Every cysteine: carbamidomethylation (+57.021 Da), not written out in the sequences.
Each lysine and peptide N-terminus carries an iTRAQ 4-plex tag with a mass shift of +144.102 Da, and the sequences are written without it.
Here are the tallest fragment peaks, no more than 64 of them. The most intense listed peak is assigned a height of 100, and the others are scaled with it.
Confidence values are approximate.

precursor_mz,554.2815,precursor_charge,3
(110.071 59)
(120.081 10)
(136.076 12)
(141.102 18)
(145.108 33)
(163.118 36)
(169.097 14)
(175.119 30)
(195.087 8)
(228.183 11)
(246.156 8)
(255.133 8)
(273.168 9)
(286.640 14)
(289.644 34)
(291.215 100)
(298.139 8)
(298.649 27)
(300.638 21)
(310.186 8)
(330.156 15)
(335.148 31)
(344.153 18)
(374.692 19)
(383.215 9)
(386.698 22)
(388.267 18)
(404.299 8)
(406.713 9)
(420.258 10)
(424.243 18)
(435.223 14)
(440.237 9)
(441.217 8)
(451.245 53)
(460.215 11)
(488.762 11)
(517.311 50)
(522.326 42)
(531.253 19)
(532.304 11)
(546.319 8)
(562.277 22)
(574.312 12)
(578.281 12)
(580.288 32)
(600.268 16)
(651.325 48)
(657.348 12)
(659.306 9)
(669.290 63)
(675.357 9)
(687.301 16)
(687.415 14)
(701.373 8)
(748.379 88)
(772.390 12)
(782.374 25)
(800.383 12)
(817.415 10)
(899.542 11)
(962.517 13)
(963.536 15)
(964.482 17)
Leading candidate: THGCSILPAECK
Conf.: confident, 99%
Modified residues: only the fixed ones | Calculated monoisotopic mass: 1659.8316 Da | Mass error: -5.4 ppm | Bonds covered: 11 of 11 | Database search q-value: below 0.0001 | From protein: Beta-defensin 33 (Defb33, Q30KN3) | Position in protein: 42-53 | Protein's organism: Mus musculus | Neutral mass: 1659.823 Da | Order taken from the database: none
Fragment annotation: 291.215 [y1], 451.245 [y2], 580.288 [y3], 651.325 [y4], 748.379 [y5], 374.692 [y5++], 246.156 [b1], 383.215 [b2], 440.237 [b3], 600.268 [b4], 300.638 [b4++], 687.301 [b5], 344.153 [b5++], 800.383 [b6], 562.277 [y3-H2O], 669.290 [b5-H2O], 335.148 [b5-H2O++], 782.374 [b6-H2O], 659.306 [a5], 772.390 [a6], 141.102 [PA-CO internal], 169.097 [PA internal], 195.087 [HG internal], 298.139 [PAE internal], 110.071 [H immonium], 145.108 [whole tag]

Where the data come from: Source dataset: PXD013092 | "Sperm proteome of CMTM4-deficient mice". The sample material stems from Mus musculus. Sample conditions: material: sperm; itraq mix: Cmtm4 knockout and wild type. Proteins were cut into peptides with trypsin. Acquisition instrument: Q Exactive.